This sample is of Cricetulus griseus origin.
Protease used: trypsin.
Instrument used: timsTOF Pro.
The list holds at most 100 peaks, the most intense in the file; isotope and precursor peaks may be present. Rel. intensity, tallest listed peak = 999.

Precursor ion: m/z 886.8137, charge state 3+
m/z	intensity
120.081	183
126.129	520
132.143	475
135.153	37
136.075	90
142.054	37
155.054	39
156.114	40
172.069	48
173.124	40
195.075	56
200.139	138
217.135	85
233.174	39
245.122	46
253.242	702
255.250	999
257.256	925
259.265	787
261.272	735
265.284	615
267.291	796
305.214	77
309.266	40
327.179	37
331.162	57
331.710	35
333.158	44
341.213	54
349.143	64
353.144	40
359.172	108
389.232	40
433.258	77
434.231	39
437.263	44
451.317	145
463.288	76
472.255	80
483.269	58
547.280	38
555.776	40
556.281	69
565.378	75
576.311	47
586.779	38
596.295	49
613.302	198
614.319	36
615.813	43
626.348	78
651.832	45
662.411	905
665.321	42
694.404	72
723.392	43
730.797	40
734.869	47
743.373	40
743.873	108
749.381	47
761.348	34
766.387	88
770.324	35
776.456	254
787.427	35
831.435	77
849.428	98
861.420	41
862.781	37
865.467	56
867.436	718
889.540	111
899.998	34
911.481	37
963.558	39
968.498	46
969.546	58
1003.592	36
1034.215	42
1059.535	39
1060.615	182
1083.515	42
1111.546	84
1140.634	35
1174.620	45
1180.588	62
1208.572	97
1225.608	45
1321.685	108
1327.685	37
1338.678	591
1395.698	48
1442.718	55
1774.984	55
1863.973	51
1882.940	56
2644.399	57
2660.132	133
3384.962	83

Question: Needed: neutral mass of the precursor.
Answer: Take the m/z, subtract 1.00728, multiply what remains by 3, and you get 2657.419 Da.

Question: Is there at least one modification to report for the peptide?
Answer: Yes. To be listed: a TMTpro tag on the N-terminus and a TMTpro tag on K19.

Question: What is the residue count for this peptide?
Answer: The peptide has 19 residues.

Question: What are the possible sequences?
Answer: [TMTpro]-GSESTTPFNLFIGNLNPNK[TMTpro]
Chance of being right: 99%

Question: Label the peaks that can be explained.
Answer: y1 451.32, y3 662.41, y3^2+ 331.71, y4 776.46, y5 889.54, y6 1003.59, y7 1060.62, b5 766.39, b6 867.44, b8 1111.55, b9 1225.61, b10 1338.68, y13-NH3 1774.98, b6-H2O 849.43, b9-NH3 1208.57, int(PFN) 359.17, int(PFNL) 472.26, immonium F 120.08, whole tag 305.21, tag reporter 126.13, tag reporter 132.14, tag reporter 135.15